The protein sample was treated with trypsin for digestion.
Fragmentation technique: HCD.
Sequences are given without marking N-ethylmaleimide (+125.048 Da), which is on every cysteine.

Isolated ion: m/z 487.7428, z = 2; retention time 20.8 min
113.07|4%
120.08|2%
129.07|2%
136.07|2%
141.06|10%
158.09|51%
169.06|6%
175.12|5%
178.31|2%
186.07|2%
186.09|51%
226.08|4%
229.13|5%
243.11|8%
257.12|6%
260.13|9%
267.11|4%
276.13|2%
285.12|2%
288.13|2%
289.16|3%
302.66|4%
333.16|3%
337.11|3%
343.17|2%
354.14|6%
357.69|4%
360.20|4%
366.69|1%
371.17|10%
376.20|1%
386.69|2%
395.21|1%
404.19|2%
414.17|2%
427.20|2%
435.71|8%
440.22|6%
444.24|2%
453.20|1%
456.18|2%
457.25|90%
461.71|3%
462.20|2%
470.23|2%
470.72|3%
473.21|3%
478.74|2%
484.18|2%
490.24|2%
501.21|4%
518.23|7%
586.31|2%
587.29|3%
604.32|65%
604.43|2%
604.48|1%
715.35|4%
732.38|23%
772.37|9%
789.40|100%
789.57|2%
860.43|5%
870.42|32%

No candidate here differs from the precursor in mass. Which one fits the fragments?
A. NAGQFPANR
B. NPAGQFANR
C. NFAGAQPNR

Answer: A
Matches among the b and y ions: 16 for A, 4 for B and 4 for C.

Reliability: confident
Assignments:
F immonium	120.08
internal AG	129.07
a_2	158.09
b_2-NH3	169.06
y_1	175.12
b_2	186.09
b_3-NH3	226.08
y_4²⁺	229.13
b_3	243.11
internal AGQ	257.12
internal QF	276.13
y_2	289.16
y_5²⁺	302.66
internal GQF	333.16
y_3-NH3	343.17
b_4-NH3	354.14
y_3	360.20
y_6²⁺	366.69
b_4	371.17
y_7-NH3²⁺	386.69
y_7²⁺	395.21
internal AGQF	404.19
y_4-NH3	440.22
y_4	457.25
p-H2O²⁺	478.74
a_5	490.24
b_5-NH3	501.21
b_5	518.23
y_5-NH3	587.29
y_5	604.32
y_6-NH3	715.35
y_6	732.38
y_7-NH3	772.37
y_7	789.40
y_8	860.43